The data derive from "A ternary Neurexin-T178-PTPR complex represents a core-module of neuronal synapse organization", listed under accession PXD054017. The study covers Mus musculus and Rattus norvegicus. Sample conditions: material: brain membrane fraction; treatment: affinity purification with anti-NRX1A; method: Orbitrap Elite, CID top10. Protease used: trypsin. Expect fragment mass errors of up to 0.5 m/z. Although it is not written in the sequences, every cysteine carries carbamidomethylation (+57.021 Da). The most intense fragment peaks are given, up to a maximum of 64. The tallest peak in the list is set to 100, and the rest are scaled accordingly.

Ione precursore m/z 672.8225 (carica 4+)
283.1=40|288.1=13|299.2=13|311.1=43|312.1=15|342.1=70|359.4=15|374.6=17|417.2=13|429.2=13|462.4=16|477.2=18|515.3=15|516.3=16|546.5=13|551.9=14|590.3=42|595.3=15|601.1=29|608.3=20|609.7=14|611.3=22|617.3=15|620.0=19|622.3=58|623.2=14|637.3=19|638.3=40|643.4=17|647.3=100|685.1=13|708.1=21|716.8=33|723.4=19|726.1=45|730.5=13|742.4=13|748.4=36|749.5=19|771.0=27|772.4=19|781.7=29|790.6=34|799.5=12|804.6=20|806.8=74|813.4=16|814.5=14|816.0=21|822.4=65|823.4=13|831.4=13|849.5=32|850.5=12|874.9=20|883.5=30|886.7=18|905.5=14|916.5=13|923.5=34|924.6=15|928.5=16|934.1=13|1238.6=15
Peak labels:
a2	283.1
b2	311.1
y4	477.2
y5	590.3
b5	622.3
b5 13C	623.2
y6	647.3
b6	723.4
y14^2	726.1
y7	748.4
y7 13C	749.5
y15^2	790.6
b7	822.4
b7 13C	823.4
y8-H2O	831.4
y8	849.5
y8 13C	850.5
y16^2	883.5
b8-H2O	905.5
b8	923.5
b8 13C	924.6
y17^2	934.1
b10	1238.6
Match: YFPDVTVTWEVDGTTQTTGIENSK
Reliability: 99%
PTMs: none | Elemental formula: C119H178N28O43 | Calculated monoisotopic mass: 2687.2603 Da | Precursor error: +0.2 ppm | Explained intensity: 46% | Bond coverage: 12 of 23 | Neutral mass: 2687.261 Da | Order not shown by the fragments: Y1-F2, P3-V5, V11-Q16, E21-K24